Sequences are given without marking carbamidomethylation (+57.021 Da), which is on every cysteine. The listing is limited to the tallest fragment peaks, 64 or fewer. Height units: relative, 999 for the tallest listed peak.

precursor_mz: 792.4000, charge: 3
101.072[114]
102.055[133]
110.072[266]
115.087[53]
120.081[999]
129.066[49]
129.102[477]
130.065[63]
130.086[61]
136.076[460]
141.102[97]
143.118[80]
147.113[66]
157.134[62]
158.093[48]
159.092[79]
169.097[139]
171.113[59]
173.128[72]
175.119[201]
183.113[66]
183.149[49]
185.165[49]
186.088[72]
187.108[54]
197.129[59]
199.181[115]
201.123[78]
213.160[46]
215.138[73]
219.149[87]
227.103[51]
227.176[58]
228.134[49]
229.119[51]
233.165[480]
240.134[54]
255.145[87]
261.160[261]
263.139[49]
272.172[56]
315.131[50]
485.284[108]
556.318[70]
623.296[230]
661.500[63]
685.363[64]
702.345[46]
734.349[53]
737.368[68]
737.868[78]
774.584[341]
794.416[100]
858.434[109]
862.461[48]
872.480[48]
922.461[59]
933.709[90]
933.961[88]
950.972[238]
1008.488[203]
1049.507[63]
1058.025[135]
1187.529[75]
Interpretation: LFVDGQEIAVVYFRDGYMPR (90%)
Formula: C110H163N27O30S; Theoretical neutral mass: 2374.1780 Da; Error: +0.1 ppm; Matched intensity: 55%; Backbone bonds with an ion: 9 of 19; Protein's organism: Homo sapiens; Residues whose order the peaks leave open: L1-F2, E7-I8, A9-D15, G16-M18
Peak annotations:
101.072  imm. Q
102.055  imm. E
120.081  imm. F
136.076  imm. Y
143.118  internal AV-28
158.093  y_1-17
171.113  internal AV
175.119  y_1
186.088  internal GQ
233.165  a_2
255.145  y_2-17
261.160  b_2
263.139  internal VY
272.172  y_2
315.131  internal GQE
623.296  y_5
737.368  y_12(2+)
737.868  y_12(2+)+i
858.434  y_14(2+)
922.461  y_15(2+)
950.972  y_16(2+)
1008.488  y_17(2+)
1049.507  y_18-17(2+)
1058.025  y_18(2+)
1187.529  y_9-17

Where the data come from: Sample species: Homo sapiens. Conditions of this sample: material: peripheral blood mononuclear cells; treatment: inflammatory stimulation plus dexamethasone; extract: cytoplasmic proteins. The protease here was trypsin. The technique used to fragment the peptides was HCD.